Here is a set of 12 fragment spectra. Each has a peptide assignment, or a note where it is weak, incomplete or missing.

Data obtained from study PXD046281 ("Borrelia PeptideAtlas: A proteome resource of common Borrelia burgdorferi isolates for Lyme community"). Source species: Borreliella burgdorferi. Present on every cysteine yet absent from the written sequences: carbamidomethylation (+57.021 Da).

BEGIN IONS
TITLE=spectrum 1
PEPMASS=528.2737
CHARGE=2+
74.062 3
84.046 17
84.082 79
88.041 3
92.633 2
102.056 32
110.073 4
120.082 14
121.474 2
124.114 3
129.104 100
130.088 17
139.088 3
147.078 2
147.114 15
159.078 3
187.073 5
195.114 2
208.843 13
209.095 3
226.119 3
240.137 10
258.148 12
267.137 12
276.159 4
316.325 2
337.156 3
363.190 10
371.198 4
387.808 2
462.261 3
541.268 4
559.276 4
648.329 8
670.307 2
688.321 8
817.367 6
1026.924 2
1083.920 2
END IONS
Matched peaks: no assignments
Ranked matches: unknown

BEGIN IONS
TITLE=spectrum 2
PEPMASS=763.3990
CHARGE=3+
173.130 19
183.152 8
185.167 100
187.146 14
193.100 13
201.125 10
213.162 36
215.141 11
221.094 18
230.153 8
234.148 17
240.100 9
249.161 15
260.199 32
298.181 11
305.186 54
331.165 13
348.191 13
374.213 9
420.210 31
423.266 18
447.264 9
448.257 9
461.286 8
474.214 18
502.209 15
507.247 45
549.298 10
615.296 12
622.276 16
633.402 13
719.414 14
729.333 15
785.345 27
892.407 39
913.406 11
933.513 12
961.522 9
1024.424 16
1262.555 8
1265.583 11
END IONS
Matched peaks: no assignments
Ranked matches: unknown

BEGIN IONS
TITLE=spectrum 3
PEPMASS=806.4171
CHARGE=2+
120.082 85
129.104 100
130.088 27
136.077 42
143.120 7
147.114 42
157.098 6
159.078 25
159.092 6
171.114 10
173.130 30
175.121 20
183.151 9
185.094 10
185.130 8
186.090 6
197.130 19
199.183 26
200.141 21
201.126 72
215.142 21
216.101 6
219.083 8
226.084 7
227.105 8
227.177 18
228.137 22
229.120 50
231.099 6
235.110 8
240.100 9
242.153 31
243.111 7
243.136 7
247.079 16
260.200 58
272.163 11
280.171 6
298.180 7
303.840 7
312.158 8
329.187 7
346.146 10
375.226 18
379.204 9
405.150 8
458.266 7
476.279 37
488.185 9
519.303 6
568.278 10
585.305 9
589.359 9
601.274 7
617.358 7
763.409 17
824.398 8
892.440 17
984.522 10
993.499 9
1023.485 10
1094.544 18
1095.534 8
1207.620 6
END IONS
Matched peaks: no assignments
Ranked matches: not identified

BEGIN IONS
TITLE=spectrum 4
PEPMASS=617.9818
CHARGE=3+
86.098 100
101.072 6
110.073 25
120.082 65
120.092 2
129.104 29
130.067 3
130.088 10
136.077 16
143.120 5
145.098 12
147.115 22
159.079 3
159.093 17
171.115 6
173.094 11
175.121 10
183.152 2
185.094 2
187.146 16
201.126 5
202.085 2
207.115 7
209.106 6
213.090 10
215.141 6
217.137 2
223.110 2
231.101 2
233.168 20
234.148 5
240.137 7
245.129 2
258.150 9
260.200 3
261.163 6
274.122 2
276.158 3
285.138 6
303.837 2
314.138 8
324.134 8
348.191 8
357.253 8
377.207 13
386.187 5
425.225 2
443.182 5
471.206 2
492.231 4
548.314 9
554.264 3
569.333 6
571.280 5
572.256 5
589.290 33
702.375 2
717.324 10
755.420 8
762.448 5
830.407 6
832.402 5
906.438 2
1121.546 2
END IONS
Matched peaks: no assignments
Ranked matches: no confident match

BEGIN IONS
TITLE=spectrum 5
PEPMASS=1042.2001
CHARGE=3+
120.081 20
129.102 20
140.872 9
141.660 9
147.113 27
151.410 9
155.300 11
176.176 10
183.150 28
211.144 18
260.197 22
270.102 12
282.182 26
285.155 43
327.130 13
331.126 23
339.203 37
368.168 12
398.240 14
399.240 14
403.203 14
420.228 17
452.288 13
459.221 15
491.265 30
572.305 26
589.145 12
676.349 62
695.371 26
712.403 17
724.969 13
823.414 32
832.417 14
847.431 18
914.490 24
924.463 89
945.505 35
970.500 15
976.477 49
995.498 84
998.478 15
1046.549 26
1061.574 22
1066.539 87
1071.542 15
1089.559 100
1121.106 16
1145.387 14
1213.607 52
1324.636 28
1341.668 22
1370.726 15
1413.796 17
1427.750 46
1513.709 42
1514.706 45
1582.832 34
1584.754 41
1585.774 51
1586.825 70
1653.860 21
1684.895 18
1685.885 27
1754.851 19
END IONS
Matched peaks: no assignments
Ranked matches: unassigned

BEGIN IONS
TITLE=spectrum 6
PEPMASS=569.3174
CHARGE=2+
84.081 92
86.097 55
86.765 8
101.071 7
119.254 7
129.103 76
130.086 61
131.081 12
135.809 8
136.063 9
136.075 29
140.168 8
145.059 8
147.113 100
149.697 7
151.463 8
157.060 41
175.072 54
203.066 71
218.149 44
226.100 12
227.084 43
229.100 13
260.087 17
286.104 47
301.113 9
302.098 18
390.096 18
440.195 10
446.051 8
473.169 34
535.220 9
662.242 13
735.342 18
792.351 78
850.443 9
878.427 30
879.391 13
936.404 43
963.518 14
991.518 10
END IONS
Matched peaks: no assignments
Ranked matches: no confident match

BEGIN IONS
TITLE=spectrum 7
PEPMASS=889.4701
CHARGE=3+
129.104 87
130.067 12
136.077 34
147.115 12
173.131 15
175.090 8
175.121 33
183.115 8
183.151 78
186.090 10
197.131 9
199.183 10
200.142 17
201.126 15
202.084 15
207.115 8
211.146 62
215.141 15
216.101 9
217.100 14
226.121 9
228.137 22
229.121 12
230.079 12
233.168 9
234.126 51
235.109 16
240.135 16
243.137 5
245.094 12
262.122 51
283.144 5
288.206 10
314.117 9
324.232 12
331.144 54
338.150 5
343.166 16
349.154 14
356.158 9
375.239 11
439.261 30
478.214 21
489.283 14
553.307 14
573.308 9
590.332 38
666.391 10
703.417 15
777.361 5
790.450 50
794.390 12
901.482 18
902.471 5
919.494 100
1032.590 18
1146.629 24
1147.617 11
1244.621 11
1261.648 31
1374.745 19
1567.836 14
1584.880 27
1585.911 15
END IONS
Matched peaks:
173.131: int. SL-CO
175.121: y1
183.115: int. SL-H2O
183.151: int. PI-CO
186.090: int. NA
197.131: int. VP
200.142: int. IN-CO
201.126: int. SL
202.084: int. NS
207.115: int. FS-CO
211.146: int. PI
215.141: int. LT
216.101: int. TN
217.100: int. FS-H2O
228.137: int. IN
229.121: int. ID
230.079: int. DN
234.126: a2
235.109: int. FS
243.137: int. IE
245.094: b2-NH3
262.122: b2
288.206: y2
324.232: int. PII
331.144: b3-H2O
343.166: int. IDN
349.154: b3
375.239: y3
439.261: int. PIID
478.214: b4-H2O
489.283: y4
553.307: int. PIIDN
573.308: y5-NH3
590.332: y5
666.391: int. PIIDNI
703.417: y6
777.361: b7-NH3
790.450: y7
794.390: b7
901.482: y8-H2O
902.471: y8-NH3
919.494: y8
1146.629: y10
1147.617: y10 M+1
1244.621: y11-NH3
1261.648: y11
1374.745: y12
1567.836: y14-NH3
1584.880: y14
Ranked matches:
* NFSFINATSVPIIDNIESLTNSIR with an M+1 precursor (confidence 85%)
Modified residues: none
Elemental formula: C118H189N31O39

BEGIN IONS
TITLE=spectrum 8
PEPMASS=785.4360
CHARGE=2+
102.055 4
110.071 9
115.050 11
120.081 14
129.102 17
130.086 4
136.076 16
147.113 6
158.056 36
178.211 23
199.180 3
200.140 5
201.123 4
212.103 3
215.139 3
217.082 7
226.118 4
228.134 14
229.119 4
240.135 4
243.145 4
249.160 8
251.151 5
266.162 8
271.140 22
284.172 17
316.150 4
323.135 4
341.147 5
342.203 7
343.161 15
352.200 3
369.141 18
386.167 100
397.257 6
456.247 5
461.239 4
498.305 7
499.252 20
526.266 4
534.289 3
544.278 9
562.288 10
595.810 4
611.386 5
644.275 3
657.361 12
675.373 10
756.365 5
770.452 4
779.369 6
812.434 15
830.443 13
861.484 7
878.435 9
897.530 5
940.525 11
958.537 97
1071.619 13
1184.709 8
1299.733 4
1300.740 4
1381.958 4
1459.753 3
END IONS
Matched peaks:
110.071: H immonium
129.102: y1-H2O
130.086: y1-NH3
136.076: Y immonium
147.113: y1
201.123: int. LD-CO
215.139: int. IT
229.119: int. LD
251.151: int. LH
266.162: y2-H2O
284.172: y2
342.203: int. LDL
352.200: int. TLH
397.257: y3
461.239: int. IPSY
498.305: y4
562.288: int. PSYIT
611.386: y5
675.373: int. PSYITL
861.484: y7
940.525: y8-H2O
958.537: y8
1071.619: y9
1184.709: y10
1299.733: y11
1300.740: y11 M+1
Ranked matches:
* [+42.0106]-N[+0.9840]LDLIPSYITLHK (confidence 90%)
Modified residues: acetylation on the N-terminus and deamidation on N1
Elemental formula: C73H116N16O22

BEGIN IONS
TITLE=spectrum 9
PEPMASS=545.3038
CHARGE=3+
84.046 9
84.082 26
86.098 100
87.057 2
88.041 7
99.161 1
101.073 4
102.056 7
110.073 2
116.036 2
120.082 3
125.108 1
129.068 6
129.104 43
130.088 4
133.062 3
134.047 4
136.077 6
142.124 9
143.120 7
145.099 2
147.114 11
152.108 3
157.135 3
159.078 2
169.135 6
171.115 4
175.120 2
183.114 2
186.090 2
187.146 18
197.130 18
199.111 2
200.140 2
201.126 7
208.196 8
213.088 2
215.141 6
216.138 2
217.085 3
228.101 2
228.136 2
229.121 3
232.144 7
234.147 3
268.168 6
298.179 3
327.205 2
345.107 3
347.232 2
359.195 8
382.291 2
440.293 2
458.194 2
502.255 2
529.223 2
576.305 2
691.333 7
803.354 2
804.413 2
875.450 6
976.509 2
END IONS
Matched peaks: no assignments
Ranked matches: not identified

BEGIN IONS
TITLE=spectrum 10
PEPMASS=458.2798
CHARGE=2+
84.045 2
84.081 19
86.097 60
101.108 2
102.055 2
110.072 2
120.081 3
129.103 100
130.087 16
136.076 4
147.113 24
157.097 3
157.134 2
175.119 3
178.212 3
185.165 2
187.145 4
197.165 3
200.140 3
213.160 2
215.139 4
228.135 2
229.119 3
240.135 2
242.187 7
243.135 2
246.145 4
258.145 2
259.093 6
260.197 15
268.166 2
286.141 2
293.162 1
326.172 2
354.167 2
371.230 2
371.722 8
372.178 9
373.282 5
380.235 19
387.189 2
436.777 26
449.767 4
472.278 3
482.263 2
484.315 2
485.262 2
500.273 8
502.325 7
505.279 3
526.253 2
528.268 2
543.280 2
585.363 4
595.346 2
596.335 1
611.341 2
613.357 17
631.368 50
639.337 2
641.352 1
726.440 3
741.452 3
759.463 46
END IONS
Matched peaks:
84.045: E-H2O immonium
84.081: K-NH3 immonium
86.097: L/I immonium
101.108: K immonium
102.055: E immonium
129.103: y1-H2O
130.087: y1-NH3
147.113: y1
215.139: int. EL-CO
240.135: int. KE-H2O
242.187: y2-H2O
243.135: int. EL
258.145: int. KE
259.093: int. EE
260.197: y2
354.167: int. EEL-H2O
371.230: y6-H2O++
371.722: y6-NH3++
372.178: int. EEL
373.282: y3
380.235: y6++
387.189: int. KEE
484.315: y4-H2O
485.262: int. EELI
500.273: int. KEEL
502.325: y4
613.357: y5-H2O
631.368: y5
741.452: y6-H2O
759.463: y6
Ranked matches:
* [+42.0106]-IKEELIK with an M+1 precursor (confidence 90%)
Modified residues: acetylation on the N-terminus
Elemental formula: C42H75N9O13

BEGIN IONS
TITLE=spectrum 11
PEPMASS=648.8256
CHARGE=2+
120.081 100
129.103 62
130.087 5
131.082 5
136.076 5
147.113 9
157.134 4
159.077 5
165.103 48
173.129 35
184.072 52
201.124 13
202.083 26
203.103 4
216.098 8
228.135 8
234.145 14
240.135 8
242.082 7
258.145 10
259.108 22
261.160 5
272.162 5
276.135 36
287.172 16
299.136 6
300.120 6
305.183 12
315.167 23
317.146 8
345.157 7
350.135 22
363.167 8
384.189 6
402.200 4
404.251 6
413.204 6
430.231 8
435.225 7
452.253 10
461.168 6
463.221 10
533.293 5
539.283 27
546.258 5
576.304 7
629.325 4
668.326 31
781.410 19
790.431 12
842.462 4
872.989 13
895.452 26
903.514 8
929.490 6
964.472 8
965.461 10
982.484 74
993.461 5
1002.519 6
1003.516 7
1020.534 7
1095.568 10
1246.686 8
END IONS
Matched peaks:
120.081: F immonium
129.103: y1-H2O
130.087: y1-NH3
147.113: y1
234.145: y2
272.162: int. ALS
287.172: y3-H2O
305.183: y3
315.167: int. LSN
435.225: y4-NH3
452.253: y4
539.283: y5
668.326: y6
781.410: y7
895.452: y8
964.472: y9-H2O
965.461: y9-NH3
982.484: y9
1095.568: y10
Ranked matches:
* [+42.0106]-SALSNLESFASK with an M+1 precursor (confidence 90%)
Modified residues: acetylation on the N-terminus
Elemental formula: C56H90N14O21

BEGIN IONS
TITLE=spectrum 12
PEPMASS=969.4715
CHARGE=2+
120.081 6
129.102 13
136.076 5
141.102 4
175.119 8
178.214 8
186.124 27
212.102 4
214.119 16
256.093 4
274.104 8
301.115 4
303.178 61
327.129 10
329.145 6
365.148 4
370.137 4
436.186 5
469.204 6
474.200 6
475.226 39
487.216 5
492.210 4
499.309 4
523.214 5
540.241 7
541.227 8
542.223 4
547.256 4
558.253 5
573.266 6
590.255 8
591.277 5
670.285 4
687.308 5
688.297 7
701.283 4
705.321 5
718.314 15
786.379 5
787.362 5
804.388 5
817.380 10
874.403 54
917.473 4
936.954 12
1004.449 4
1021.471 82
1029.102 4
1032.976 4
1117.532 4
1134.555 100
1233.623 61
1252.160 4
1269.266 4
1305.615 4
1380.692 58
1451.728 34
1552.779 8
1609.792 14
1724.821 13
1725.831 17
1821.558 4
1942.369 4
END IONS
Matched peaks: no assignments
Ranked matches: not identified